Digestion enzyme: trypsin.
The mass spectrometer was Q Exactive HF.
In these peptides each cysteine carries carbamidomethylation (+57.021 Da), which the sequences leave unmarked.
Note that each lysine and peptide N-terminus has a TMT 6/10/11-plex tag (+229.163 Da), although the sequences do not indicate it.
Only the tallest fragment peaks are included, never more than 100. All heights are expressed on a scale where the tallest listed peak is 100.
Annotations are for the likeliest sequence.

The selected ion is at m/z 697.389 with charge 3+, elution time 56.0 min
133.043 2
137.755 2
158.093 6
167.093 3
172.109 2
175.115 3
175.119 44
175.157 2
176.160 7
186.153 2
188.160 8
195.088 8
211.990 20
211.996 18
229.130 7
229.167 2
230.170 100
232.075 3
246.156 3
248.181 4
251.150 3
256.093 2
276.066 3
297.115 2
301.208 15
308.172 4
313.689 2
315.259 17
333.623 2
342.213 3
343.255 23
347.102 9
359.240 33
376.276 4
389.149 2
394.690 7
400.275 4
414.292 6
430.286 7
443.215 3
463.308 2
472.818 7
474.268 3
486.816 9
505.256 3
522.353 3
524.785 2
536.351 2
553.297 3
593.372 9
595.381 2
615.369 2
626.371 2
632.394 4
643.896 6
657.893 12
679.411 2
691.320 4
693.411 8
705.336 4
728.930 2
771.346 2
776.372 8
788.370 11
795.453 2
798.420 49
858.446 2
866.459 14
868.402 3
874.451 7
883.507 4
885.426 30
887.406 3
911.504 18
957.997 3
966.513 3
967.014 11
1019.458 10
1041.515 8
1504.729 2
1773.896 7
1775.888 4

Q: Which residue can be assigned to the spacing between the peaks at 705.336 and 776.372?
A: Spacing 71.036 -> alanine (A), residue mass 71.037.

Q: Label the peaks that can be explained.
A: 133.043 -> Imm-C(cam), 158.093 -> y1-NH3, 175.119 -> y1, 229.130 -> y2-NH3, 230.170 -> cleaved tag, 246.156 -> y2, 315.259 -> a1, 342.213 -> y3-NH3, 343.255 -> b1, 347.102 -> internal ACD, 359.240 -> y3, 389.149 -> internal CDI, 430.286 -> b2, 474.268 -> y4, 486.816 -> b5²⁺, 536.351 -> b6²⁺, 593.372 -> b7²⁺, 615.369 -> b4, 657.893 -> b8²⁺, 693.411 -> b9²⁺, 705.336 -> y6, 728.930 -> b10²⁺, 776.372 -> y7, 866.459 -> b12²⁺, 874.451 -> y14²⁺, 887.406 -> y8-H2O, 1019.458 -> y9

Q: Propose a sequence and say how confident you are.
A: ISGQKVNEAACDIAR, probability 0.99

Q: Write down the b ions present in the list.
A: b1, b2, b4, b5, b6, b7, b8, b9, b10 and b12.